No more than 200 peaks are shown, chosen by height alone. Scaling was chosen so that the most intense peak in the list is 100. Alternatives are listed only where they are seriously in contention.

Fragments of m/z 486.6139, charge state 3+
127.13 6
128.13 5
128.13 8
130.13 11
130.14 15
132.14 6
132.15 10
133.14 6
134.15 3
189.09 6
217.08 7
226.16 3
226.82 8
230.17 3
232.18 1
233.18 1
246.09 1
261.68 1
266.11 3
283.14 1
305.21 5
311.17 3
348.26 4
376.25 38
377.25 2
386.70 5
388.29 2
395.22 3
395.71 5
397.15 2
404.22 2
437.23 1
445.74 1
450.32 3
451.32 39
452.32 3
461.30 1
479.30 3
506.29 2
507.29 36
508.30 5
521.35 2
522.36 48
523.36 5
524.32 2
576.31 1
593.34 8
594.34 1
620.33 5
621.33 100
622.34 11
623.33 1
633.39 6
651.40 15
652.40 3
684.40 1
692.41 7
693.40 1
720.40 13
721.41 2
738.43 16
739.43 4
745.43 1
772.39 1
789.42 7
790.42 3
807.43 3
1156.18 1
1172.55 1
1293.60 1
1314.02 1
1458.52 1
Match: (tmtpro)-AMNVSEAK(tmtpro) (99%)
Mods: a TMTpro tag on the N-terminus and a TMTpro tag on K8 | Formula: C50[13C]14H110N12[15N]4O19S | Calculated mass: 1456.8205 Da | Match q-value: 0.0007 | Observed mass: 1456.820 Da | Stretches of unproven order: none
Annotated peaks: y1 at 451.32 | y1^2 at 226.16 | y2 at 522.36 | y2^2 at 261.68 | y3 at 651.40 | y4 at 738.43 | b1 at 376.25 | b2 at 507.29 | b3 at 621.33 | b4 at 720.40 | b5 at 807.43 | y3-H2O at 633.39 | b5-H2O at 789.42 | a1 at 348.26 | a2 at 479.30 | a3 at 593.34 | a4 at 692.41 | internal SE-CO at 189.09 | internal SE at 217.08 | internal MN at 246.09 | intact tag at 305.21 | reporter ion at 127.13 | reporter ion at 128.13 | reporter ion at 128.13 | reporter ion at 130.13 | reporter ion at 130.14 | reporter ion at 132.14 | reporter ion at 132.15 | reporter ion at 133.14 | reporter ion at 134.15 | b1+i at 377.25 | y1+i at 452.32 | b2+i at 508.30 | y2+i at 523.36 | a3+i at 594.34 | b3+i at 622.34 | y3+i at 652.40 | b4+i at 721.41 | y4+i at 739.43 | b5-H2O+i at 790.42

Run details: Proteins were proteolysed with trypsin. The peptides were measured on Orbitrap Fusion Lumos.